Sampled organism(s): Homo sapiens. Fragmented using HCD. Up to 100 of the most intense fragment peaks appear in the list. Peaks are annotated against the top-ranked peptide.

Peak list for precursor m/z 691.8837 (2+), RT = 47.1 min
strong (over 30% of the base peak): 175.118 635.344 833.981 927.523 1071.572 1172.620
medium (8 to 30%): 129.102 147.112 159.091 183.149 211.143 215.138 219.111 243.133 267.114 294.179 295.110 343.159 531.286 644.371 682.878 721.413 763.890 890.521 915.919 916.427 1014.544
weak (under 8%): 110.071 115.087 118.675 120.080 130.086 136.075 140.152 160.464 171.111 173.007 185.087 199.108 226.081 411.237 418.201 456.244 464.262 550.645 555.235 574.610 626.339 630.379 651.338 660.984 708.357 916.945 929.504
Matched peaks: y1 +R 175.118 | y3 +QD 418.201 | y4 +L 531.286 | y5 +I 644.371 | y8 +PSV 927.523 | y8++ 464.262 | y9 +S 1014.544 | y10 +G 1071.572 | y11 +T 1172.620 | y12++ +P 635.344 | b2 +LP 211.143 | b5 +TGS 456.244 | y12-H2O++ 626.339 | b3-H2O 294.179 | a2 183.149 | precursor-H2O++ 682.878 | int(PT-CO) 171.111 | int(PT) 199.108 | int(PTGS) 343.159
Top hit: LPTGSPSVILQDR - very high
Modifications: none
Calculated monoisotopic mass: 1381.7565 Da
Precursor mass error: -2.7 ppm
Explained intensity: 54%
Backbone bonds with an ion: 9 of 12
Protein match: Cyclic AMP-responsive element-binding protein 3 (CREB3, O43889)
Residues: 356-368
Taxon: Homo sapiens
Observed mass: 1381.753 Da
Stretches of unproven order: P6-V8, Q11-D12